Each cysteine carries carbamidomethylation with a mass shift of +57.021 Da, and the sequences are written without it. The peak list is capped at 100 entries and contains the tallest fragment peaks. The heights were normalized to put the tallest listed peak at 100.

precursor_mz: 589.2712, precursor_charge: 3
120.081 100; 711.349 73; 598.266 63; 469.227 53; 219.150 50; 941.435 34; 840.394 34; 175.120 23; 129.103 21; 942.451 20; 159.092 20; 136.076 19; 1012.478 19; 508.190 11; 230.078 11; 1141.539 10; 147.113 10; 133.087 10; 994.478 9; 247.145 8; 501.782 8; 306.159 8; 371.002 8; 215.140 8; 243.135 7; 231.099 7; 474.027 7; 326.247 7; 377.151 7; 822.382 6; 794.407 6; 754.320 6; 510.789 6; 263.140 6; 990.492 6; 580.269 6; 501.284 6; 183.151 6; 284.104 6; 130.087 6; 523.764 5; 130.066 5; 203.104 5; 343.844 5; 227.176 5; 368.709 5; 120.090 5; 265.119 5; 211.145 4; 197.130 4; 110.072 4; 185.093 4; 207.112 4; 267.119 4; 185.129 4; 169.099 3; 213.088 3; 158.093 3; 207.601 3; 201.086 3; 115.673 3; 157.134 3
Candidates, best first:
* FVDGGMFATELEYMR, probability 99%
Modified residues: none
Precursor error: +3.8 ppm
Source protein: Phosphoinositide 3-kinase regulatory subunit 4 (PIK3R4, Q99570)
Neutral mass: 1764.792 Da
Order not fixed by the main ion series: F1-V2, D3-M6
Peaks accounted for:
m/z 120.081: imm F
m/z 136.076: imm Y
m/z 158.093: y1-NH3
m/z 175.120: y1
m/z 203.104: TE-CO internal
m/z 213.088: TE-H2O internal
m/z 215.140: EL-CO internal
m/z 219.150: a2
m/z 230.078: DGG internal
m/z 231.099: TE internal
m/z 243.135: EL internal
m/z 247.145: b2
m/z 306.159: y2
m/z 469.227: y3
m/z 580.269: y9++
m/z 598.266: y4
m/z 711.349: y5
m/z 754.320: b7
m/z 822.382: y6-H2O
m/z 840.394: y6
m/z 941.435: y7
m/z 994.478: y8-H2O
m/z 1012.478: y8
m/z 1141.539: y9-H2O

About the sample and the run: Source species: Homo sapiens. Proteins were subjected to digestion with trypsin. The spectra were recorded with HCD fragmentation.